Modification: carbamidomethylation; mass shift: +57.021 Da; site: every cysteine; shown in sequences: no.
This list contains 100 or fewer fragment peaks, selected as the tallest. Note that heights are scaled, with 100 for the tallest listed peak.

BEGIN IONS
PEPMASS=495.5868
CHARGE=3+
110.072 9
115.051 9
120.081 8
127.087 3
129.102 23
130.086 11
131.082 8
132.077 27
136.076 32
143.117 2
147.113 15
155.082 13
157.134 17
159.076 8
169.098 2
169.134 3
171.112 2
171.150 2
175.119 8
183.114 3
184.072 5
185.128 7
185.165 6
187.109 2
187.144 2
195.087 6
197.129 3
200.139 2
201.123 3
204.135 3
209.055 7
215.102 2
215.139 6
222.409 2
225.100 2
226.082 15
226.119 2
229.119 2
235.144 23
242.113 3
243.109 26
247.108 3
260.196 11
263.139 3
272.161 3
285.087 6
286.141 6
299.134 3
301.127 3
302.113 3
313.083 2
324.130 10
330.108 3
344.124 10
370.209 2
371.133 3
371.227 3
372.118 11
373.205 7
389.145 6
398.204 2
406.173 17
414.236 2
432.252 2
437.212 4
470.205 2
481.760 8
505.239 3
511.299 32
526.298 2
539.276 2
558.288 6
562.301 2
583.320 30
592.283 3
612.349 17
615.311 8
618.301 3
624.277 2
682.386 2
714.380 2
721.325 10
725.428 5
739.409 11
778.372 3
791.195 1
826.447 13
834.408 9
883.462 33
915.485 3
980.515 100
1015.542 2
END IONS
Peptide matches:
1. NQYVPGSGVGHELK - near certain, 99%
PTMs: none | Elemental formula: C65H101N19O21 | Precursor mass error: -2.3 ppm | Stretches of unproven order: N1-Q2, H11-E12
Assignments: 147.113 = y1 +K | 260.196 = y2 +L | 526.298 = y4 +HE | 583.320 = y5 +G | 682.386 = y6 +V | 739.409 = y7 +G | 370.209 = y7++ | 826.447 = y8 +S | 883.462 = y9 +G | 980.515 = y10 +P | 243.109 = b2 +NQ | 406.173 = b3 +Y | 505.239 = b4 +V | 129.102 = y1-H2O | 130.086 = y1-NH3 | 371.227 = y3-H2O | 481.760 = y10-H2O++ | 225.100 = b2-H2O | 226.082 = b2-NH3 | 389.145 = b3-NH3 | 127.087 = internal PG-CO | 155.082 = internal PG | 169.134 = internal VP-CO | 195.087 = internal GH | 197.129 = internal VP | 235.144 = internal YV-CO | 242.113 = internal PGS | 263.139 = internal YV | 299.134 = internal PGSG | 324.130 = internal GHE | 398.204 = internal PGSGV | 437.212 = internal GHEL | 110.072 = immonium H | 136.076 = immonium Y

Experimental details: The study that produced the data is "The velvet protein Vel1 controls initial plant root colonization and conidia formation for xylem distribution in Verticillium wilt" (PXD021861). The sample was taken from Verticillium dahliae JR2. Experimental condition: strain: JR2; material: mycelium; medium: potato dextrose medium; time: 72 h growth; extract: GFP-Trap affinity pull-down. Enzymatic digestion was performed using trypsin. Acquired on Q Exactive HF. Fragment m/z values are singly charged equivalents where a charge could be assigned, and as recorded otherwise.